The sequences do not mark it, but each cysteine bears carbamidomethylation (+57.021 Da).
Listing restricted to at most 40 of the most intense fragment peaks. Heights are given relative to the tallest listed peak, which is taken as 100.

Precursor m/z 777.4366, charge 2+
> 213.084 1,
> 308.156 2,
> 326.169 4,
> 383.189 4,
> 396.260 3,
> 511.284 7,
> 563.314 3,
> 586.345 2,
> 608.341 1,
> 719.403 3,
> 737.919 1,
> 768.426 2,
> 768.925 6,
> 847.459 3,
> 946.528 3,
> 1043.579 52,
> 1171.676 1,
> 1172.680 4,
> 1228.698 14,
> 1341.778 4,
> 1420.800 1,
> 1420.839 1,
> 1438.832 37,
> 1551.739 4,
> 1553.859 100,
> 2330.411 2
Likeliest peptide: DPLGKPVQGVSVTTR (near certain)
Modifications: none
Molecular formula: C67H116N20O22
Calculated monoisotopic mass: 1552.8573 Da
Mass error: +0.9 ppm
Cleavages seen: 9 of 14
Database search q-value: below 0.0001
Precursor neutral mass: 1552.859 Da
Stretches of unproven order: G9-V10, S11-R15
Peak labels:
> 213.084 1 (b2),
> 308.156 2 (b3-H2O),
> 326.169 4 (b3),
> 383.189 4 (b4),
> 396.260 3 (int(PLGK)),
> 511.284 7 (b5),
> 563.314 3 (y5),
> 586.345 2 (y11^2),
> 608.341 1 (b6),
> 719.403 3 (y7),
> 737.919 1 (n/a),
> 768.426 2 (prec-H2O^2),
> 768.925 6 (prec-NH3^2),
> 847.459 3 (y8),
> 946.528 3 (y9),
> 1043.579 52 (y10),
> 1171.676 1 (y11),
> 1172.680 4 (n/a),
> 1228.698 14 (y12),
> 1341.778 4 (y13),
> 1420.800 1 (n/a),
> 1420.839 1 (n/a),
> 1438.832 37 (y14),
> 1551.739 4 (n/a),
> 1553.859 100 (prec),
> 2330.411 2 (n/a)

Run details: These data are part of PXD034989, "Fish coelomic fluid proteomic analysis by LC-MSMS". Proteolytic enzyme: trypsin. Tandem mass spectra were obtained on timsTOF Pro.